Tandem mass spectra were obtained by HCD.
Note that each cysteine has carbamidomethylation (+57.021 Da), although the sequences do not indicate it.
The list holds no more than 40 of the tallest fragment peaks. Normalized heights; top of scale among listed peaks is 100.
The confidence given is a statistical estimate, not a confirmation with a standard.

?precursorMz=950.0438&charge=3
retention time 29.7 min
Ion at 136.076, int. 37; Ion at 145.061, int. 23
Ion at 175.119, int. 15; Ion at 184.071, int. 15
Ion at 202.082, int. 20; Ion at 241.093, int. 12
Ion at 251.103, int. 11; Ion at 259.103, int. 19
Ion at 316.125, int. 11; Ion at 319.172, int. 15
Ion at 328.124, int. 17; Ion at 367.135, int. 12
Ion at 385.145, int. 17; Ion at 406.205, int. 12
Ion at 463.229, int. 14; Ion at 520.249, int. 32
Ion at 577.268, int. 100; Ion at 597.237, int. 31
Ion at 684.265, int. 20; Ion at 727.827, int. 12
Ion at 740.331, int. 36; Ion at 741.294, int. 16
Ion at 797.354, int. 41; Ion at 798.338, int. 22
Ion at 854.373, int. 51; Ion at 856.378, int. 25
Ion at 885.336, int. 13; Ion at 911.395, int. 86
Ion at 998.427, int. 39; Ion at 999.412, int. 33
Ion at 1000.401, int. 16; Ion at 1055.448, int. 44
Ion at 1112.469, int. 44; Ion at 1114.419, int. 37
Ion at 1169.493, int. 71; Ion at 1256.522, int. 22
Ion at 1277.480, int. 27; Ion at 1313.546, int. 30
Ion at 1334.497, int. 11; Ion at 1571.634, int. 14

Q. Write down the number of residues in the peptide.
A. Residue count: 37.

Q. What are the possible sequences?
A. SGGSGGGHSGGSGGN[Deamidated]YGGGSGSGGGSGGGYGGGSGSR
Confidence: 0.98

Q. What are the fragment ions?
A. 136.076 immonium Y, 145.061 b2, 175.119 y1, 184.071 b3-H2O, 202.082 b3, 259.103 internal GGSG, 319.172 y3, 328.124 b5-H2O, 385.145 b6-H2O, 406.205 y4, 463.229 y5, 520.249 y6, 577.268 y7, 597.237 b8, 684.265 b9, 740.331 y8, 741.294 b10, 797.354 y9, 854.373 y10, 885.336 b12, 911.395 y11, 998.427 y12, 1055.448 y13, 1112.469 y14, 1114.419 b15, 1169.493 y15, 1256.522 y16, 1277.480 b16, 1313.546 y17, 1334.497 b17, 1571.634 y21

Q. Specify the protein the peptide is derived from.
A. Keratin, type I cytoskeletal 9 (KRT9, P35527), residues 543 to 579.